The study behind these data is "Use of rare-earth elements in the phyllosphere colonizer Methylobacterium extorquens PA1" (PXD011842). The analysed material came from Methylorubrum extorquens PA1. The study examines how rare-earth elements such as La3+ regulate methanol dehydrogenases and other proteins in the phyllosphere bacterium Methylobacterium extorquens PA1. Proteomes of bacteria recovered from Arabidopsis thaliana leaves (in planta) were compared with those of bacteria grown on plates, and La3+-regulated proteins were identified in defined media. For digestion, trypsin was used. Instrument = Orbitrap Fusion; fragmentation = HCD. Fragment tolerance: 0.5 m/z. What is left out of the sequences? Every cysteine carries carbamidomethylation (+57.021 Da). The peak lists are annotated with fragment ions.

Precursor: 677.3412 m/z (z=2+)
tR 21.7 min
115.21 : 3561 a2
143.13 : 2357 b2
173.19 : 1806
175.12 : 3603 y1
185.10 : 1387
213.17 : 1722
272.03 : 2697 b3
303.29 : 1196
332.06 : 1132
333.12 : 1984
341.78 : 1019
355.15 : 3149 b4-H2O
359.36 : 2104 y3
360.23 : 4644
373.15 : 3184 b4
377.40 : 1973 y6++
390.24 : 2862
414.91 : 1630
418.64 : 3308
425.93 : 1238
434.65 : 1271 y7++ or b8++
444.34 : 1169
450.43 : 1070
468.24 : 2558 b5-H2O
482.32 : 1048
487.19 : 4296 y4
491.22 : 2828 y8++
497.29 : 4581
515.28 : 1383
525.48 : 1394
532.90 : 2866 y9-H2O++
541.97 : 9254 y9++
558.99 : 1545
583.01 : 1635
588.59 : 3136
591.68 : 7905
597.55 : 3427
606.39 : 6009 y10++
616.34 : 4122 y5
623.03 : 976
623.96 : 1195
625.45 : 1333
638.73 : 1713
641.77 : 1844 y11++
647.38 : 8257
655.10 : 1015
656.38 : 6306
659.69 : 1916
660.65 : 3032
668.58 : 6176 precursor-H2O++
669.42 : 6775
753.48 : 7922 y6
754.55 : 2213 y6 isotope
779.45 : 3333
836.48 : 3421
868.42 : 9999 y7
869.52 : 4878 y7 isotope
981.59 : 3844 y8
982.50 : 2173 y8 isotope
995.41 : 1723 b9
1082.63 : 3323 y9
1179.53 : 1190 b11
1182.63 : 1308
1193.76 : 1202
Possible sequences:
#1 AAETIDHEQALR	confident
Molecular formula: C56H92N18O21 | Calculated mass: 1352.6684 Da | Bond coverage: 10 of 11 | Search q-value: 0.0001 | From protein: Signal recognition particle protein (ffh, A0AAX3WKD7) | Measured neutral mass: 1352.668 Da | Order not shown by the fragments: A10-L11